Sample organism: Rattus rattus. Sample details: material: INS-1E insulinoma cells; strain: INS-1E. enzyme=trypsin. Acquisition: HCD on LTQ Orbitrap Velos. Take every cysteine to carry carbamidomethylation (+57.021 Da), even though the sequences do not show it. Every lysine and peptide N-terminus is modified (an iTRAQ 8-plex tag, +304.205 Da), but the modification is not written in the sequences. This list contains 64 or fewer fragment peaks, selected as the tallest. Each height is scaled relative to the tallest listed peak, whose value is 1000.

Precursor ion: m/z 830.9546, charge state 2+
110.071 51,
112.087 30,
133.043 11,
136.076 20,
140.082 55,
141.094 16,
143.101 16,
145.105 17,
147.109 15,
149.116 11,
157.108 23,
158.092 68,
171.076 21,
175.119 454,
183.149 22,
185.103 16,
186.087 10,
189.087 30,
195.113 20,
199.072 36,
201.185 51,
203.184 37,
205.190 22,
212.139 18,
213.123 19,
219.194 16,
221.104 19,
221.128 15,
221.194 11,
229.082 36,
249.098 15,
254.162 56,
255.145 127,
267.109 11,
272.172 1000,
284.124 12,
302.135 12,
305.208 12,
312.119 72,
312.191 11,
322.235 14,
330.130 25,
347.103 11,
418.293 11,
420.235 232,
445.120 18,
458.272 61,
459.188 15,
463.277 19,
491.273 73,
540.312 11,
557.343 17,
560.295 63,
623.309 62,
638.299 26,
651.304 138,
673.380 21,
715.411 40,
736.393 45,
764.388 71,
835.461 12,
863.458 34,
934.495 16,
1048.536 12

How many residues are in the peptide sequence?
12 amino acid residues.

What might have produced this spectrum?
DACLVANILDPR
Posterior probability: 99%

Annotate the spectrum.
y2 (272.172) | y1 (175.119) | b1 (420.235) | b3 (651.304) | y2-NH3 (255.145) | b2 (491.273) | b4 (764.388) | y1-NH3 (158.092) | a3 (623.309) | y2-H2O (254.162) | a4 (736.393) | b5 (863.458) | imm R-NH3 (112.087) | y1-H2O (157.108) | a2 (463.277) | b6 (934.495) | a5 (835.461) | cleaved tag (305.208) | b7 (1048.536) | imm C(cam) (133.043) | int. AN (186.087)